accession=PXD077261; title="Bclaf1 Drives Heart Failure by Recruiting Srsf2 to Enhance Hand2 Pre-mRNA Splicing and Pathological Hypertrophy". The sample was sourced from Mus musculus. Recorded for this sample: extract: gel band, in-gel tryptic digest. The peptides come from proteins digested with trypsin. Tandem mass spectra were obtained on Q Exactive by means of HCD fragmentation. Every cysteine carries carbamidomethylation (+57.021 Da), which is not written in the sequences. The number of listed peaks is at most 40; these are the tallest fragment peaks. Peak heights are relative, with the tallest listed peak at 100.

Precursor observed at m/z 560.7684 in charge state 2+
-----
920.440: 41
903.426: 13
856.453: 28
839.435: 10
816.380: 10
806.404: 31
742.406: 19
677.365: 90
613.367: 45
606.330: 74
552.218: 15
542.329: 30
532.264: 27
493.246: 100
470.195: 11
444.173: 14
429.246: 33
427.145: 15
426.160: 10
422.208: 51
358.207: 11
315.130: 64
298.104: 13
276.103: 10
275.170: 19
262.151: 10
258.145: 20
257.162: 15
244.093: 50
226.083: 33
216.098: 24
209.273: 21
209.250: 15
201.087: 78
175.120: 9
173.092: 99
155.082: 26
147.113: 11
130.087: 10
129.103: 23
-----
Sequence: AENEALAM(+15.99)QK - 0.99
Mods: oxidation on M8
Error: -0.7 ppm
Cleavages seen: 8 of 9
Observed mass: 1119.522 Da
Stretches of unproven order: A1-E2
Annotation:
y1-H2O: 129.103
y1-NH3: 130.087
y1: 147.113
a2: 173.092
b2: 201.087
internal EN-CO: 216.098
internal EN-H2O: 226.083
internal EN: 244.093
y2-H2O: 257.162
y2-NH3: 258.145
y2: 275.170
internal M(+15.99)Q: 276.103
b3-NH3: 298.104
b3: 315.130
y3-CH4SO: 358.207
y3: 422.208
b4-H2O: 426.160
b4-NH3: 427.145
y4-CH4SO: 429.246
b4: 444.173
y4: 493.246
y5-CH4SO: 542.329
y5: 606.330
y6-CH4SO: 613.367
y6: 677.365
y7-CH4SO: 742.406
y7: 806.404
y8-CH4SO: 856.453
y8-NH3: 903.426